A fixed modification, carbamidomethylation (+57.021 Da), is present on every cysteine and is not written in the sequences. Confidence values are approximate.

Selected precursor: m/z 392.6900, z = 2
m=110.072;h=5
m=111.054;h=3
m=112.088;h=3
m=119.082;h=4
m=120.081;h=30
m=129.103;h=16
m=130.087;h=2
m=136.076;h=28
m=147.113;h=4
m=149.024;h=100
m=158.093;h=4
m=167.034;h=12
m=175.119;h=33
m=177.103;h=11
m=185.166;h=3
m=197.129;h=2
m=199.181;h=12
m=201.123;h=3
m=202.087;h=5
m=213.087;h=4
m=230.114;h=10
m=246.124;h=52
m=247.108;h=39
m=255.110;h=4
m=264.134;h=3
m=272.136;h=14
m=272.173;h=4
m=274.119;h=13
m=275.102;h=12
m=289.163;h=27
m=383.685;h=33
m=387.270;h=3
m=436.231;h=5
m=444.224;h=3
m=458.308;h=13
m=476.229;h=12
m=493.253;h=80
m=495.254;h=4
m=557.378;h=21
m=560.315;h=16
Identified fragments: 112.088 immonium R-NH3, 120.081 immonium F, 136.076 immonium Y, 158.093 y1-NH3, 175.119 y1, 264.134 a2, 272.136 y2-NH3, 274.119 b2-H2O, 275.102 b2-NH3, 289.163 y2, 383.685 precursor-H2O^2, 436.231 y3, 476.229 y4-NH3, 493.253 y4
Matches:
* QYGFNR	firm
Mods: none; Theoretical neutral mass: 783.3664 Da; Mass error: -1.2 ppm; Backbone bonds with an ion: 4 of 5; Protein's organism: Homo sapiens

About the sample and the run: The biological source of the sample is Homo sapiens. Digest: trypsin. Fragmented using HCD.